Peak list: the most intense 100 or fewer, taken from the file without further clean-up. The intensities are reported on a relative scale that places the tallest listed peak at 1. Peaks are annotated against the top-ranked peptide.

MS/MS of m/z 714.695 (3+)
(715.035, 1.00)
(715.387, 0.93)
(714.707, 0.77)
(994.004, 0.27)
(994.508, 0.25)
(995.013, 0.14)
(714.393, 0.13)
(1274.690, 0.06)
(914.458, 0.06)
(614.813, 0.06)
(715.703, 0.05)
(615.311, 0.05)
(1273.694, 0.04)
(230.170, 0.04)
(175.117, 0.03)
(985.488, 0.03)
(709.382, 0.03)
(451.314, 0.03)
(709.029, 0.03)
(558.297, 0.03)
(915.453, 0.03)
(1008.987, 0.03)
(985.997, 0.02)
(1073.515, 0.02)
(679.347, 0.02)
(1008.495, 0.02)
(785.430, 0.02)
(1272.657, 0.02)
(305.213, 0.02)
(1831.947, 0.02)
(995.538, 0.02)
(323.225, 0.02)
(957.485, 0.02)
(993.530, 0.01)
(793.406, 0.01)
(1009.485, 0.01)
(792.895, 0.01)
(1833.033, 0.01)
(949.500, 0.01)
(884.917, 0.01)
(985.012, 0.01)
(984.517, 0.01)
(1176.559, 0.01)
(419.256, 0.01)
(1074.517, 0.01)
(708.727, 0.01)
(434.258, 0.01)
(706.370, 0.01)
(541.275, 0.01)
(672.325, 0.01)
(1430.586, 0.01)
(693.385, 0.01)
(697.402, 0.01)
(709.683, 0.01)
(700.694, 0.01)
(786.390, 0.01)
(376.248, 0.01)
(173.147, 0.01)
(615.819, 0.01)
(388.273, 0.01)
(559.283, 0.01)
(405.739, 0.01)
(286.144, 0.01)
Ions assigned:
175.117,y1 +R
558.297,y5
672.325,y6 +N
785.430,y7 +L
914.458,y8 +E
1176.559,y10 +FD
376.248,b1 +(tmtpro)-A
614.813,b8^2
679.347,b9^2 +E
792.895,b11^2 +LN
286.144,y2-NH3
541.275,y5-NH3
949.500,b6-NH3
709.029,parent-NH3^3
305.213,whole tag
615.311,b8^2 iso1
915.453,y8 iso1
Likeliest peptide: (tmtpro)-AFTGREFDELNPSAQR (fairly high)
Mods: a TMTpro tag on the N-terminus | Molecular formula: C87[13C]7H145N25[15N]2O30 | Protein's organism: Homo sapiens

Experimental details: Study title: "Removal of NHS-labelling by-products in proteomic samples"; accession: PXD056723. The study's record names Homo sapiens and Bos taurus. The sample: strain: Expi293; material: cell line tryptic peptides; treatment: Tris quench. Proteins were digested with trypsin. For these measurements the instrument was Orbitrap Ascend and fragmentation was done by HCD.